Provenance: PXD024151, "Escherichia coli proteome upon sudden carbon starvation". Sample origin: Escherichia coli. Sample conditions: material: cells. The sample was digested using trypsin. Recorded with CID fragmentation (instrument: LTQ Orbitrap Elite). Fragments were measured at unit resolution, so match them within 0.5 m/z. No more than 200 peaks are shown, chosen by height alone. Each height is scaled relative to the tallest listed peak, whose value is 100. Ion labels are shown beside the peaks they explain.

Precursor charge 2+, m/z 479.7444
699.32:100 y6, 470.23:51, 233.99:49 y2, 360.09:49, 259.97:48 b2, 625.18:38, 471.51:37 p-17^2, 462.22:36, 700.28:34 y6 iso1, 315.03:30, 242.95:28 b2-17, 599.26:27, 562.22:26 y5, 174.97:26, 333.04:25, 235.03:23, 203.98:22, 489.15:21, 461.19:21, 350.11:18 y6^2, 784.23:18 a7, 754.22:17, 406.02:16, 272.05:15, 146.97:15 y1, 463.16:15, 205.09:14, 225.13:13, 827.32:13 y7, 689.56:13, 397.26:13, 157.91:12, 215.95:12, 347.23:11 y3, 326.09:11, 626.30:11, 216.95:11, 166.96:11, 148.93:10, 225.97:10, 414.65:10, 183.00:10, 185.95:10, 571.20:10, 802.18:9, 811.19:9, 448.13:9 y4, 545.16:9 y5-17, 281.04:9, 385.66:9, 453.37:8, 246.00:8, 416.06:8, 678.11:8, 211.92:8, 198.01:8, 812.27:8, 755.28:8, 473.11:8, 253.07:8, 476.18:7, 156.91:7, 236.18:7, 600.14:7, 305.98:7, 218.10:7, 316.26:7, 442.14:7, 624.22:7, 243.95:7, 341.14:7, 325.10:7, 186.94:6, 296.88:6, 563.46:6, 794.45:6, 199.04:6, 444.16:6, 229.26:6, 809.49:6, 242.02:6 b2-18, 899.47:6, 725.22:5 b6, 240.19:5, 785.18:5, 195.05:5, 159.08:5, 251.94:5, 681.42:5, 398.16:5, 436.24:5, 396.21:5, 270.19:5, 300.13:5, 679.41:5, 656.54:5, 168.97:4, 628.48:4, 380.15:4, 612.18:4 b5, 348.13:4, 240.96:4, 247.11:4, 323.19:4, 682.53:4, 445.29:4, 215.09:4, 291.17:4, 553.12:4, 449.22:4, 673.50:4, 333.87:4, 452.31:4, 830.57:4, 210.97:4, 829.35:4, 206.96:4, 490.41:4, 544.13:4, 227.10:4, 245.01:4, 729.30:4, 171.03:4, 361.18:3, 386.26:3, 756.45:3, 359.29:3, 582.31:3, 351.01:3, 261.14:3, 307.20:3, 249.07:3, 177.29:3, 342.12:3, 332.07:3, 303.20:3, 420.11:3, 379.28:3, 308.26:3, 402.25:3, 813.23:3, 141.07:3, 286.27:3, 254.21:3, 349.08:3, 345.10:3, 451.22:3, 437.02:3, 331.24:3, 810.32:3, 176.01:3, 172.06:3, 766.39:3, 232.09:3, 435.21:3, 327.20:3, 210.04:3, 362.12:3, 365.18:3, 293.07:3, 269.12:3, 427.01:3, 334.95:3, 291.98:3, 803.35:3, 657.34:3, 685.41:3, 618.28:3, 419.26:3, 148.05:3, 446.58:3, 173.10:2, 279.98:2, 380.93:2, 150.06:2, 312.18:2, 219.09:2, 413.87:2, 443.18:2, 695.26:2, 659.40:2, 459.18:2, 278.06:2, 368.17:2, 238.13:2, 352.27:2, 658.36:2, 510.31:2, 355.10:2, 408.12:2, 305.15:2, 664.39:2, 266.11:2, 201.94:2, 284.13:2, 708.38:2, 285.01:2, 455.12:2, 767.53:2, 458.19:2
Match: MQHNTLSK 99%
Chemical formula: C39H67N13O13S; Calculated mass: 957.4702 Da; Precursor mass error: +4.2 ppm; Share of listed intensity explained: 26%; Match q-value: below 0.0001; Precursor neutral mass: 957.474 Da; Residues the ladder does not order: none